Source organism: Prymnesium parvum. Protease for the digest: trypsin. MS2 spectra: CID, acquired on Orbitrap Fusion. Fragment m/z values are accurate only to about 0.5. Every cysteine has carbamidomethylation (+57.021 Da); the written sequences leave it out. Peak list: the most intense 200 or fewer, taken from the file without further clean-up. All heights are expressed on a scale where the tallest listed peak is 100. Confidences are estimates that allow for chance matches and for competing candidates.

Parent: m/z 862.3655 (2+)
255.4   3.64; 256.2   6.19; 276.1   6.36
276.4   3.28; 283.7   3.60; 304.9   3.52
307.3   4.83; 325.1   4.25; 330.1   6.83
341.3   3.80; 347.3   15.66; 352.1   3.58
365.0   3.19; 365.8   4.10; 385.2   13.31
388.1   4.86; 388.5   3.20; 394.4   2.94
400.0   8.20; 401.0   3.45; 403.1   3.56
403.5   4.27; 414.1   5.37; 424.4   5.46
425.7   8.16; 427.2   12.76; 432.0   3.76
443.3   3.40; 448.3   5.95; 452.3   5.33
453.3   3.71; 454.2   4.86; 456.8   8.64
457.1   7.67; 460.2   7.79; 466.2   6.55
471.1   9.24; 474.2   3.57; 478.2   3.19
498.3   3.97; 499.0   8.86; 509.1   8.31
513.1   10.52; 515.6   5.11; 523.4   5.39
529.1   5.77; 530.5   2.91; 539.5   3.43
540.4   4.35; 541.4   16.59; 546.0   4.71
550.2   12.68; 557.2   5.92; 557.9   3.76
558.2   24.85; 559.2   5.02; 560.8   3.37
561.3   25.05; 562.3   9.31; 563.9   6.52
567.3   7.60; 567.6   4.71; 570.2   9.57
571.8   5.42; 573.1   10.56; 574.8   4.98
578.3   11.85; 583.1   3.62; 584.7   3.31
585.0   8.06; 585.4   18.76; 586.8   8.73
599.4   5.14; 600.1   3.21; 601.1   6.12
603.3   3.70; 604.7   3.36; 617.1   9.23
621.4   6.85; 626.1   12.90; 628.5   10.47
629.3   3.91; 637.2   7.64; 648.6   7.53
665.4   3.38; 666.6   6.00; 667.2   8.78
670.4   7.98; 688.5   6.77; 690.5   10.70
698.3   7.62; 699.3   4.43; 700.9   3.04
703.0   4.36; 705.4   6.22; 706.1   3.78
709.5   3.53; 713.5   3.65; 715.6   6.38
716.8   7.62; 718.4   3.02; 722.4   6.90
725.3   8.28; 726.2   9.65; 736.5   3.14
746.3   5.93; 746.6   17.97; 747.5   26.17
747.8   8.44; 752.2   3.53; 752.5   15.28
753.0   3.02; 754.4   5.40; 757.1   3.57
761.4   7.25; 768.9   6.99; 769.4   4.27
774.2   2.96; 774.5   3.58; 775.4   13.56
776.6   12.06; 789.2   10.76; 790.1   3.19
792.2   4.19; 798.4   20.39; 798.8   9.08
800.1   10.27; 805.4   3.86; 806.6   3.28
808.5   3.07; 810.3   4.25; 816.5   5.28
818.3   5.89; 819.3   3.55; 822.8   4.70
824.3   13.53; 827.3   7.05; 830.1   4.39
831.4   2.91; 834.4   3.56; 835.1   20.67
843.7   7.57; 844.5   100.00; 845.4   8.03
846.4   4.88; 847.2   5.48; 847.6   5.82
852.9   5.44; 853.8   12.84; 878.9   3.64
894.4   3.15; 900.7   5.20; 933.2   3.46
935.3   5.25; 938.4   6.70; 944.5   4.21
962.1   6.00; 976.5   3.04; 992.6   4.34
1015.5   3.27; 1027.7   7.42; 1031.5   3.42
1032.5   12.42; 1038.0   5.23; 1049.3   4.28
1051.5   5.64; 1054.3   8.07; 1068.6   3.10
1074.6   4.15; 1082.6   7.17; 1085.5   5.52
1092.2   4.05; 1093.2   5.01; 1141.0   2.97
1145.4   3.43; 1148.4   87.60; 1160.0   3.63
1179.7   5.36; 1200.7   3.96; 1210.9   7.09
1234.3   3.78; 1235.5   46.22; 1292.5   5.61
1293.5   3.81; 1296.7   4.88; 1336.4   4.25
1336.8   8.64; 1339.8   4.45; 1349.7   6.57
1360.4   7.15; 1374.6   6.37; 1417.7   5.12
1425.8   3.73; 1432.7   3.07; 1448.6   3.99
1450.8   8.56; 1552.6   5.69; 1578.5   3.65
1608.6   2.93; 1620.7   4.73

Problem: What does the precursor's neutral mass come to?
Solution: Using (m/z − 1.00728) × 2, the mass is 1722.716 Da.

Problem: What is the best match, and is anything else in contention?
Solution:
1. TTANTSPEGEDMDVEK | 0.99

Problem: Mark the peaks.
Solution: b3-H2O at 256.2, y2 at 276.1, b4 at 388.1, b5-H2O at 471.1, b6-H2O at 558.2, y5 at 621.4, y9 at 1051.5, b11-H2O at 1085.5, y10 at 1148.4, y11 at 1235.5, b13 at 1349.7, b14 at 1448.6, y13 at 1450.8

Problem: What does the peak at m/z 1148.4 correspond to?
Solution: Ion: y10. m/z: 1148.4. Corresponds to the last 10 residues (PEGEDMDVEK), charge 1+.